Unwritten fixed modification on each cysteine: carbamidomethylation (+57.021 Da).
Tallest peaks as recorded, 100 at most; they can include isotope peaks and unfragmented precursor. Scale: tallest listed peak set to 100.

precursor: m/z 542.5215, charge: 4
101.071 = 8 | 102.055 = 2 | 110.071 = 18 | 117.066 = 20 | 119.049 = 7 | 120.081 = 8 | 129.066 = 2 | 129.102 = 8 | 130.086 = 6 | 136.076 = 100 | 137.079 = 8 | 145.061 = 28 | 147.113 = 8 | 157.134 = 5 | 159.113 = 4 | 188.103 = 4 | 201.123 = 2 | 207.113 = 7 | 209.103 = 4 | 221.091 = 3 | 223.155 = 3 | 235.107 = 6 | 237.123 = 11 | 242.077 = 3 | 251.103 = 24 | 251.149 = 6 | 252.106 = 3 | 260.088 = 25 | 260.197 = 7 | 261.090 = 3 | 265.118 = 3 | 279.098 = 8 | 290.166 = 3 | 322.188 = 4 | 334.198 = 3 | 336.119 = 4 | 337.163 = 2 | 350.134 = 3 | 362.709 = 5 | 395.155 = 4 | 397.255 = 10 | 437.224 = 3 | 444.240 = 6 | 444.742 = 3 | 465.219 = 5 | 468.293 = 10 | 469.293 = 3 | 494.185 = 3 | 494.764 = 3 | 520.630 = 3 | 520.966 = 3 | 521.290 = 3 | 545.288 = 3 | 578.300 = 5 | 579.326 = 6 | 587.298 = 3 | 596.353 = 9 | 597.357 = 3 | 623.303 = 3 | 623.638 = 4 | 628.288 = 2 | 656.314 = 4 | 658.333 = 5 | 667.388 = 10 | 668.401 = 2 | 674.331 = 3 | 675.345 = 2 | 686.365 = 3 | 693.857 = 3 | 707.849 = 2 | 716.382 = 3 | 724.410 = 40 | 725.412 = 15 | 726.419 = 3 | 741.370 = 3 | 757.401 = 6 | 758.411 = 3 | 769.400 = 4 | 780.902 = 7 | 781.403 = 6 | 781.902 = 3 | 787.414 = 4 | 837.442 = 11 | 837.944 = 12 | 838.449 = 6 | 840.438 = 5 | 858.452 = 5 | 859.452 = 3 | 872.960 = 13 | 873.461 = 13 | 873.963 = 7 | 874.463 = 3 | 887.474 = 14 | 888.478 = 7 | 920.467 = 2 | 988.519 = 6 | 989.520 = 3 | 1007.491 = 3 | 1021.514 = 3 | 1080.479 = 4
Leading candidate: SGDYALERMGVTYGAQAHLK, 0.99
Mods: none | Molecular formula: C94H147N27O30S | Mass error: +1.9 ppm | Explained intensity: 81% | Backbone bonds with an ion: 16 of 19 | From protein: Sarcosine dehydrogenase, mitochondrial (SARDH, Q9UL12) | Species: Homo sapiens
Explained peaks: 147.113 is y1 | 260.197 is y2 | 397.255 is y3 | 468.293 is y4 | 596.353 is y5 | 667.388 is y6 | 334.198 is y6^2+ | 724.410 is y7 | 362.709 is y7^2+ | 887.474 is y8 | 444.240 is y8^2+ | 988.519 is y9 | 494.764 is y9^2+ | 716.382 is y13^2+ | 780.902 is y14^2+ | 837.442 is y15^2+ | 872.960 is y16^2+ | 145.061 is b2 | 260.088 is b3 | 494.185 is b5 | 1080.479 is b10 | 129.102 is y1-H2O | 130.086 is y1-NH3 | 579.326 is y5-NH3 | 290.166 is y5-NH3^2+ | 242.077 is b3-H2O | 117.066 is a2 | 129.066 is int GA | 201.123 is int VT | 207.113 is int YA-CO | 209.103 is int AH | 221.091 is int YG | 223.155 is int HL-CO | 235.107 is int YA | 237.123 is int TY-CO | 251.103 is int DY-CO | 251.149 is int HL | 265.118 is int TY | 279.098 is int DY | 322.188 is int AHL | 336.119 is int GDY | 337.163 is int QAH | 350.134 is int DYA | 101.071 is imm. Q | 102.055 is imm. E | 110.071 is imm. H | 136.076 is imm. Y | 137.079 is imm. Y iso1 | 252.106 is int DY-CO iso1 | 261.090 is b3 iso1 | 444.742 is y8^2+ iso1 | 469.293 is y4 iso1 | 597.357 is y5 iso1 | 725.412 is y7 iso1 | 726.419 is y7 iso2 | 781.403 is y14^2+ iso1 | 781.902 is y14^2+ iso2 | 837.944 is y15^2+ iso1 | 838.449 is y15^2+ iso2 | 873.461 is y16^2+ iso1 | 873.963 is y16^2+ iso2 | 874.463 is y16^2+ iso3 | 888.478 is y8 iso1 | 989.520 is y9 iso1

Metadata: The sample analysed here came from Homo sapiens. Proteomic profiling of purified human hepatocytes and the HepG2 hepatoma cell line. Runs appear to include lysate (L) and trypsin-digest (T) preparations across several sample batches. Experimental condition: method: Q Exactive, LC-MS/MS. Proteolytic enzyme: trypsin. Peptides were fragmented with HCD.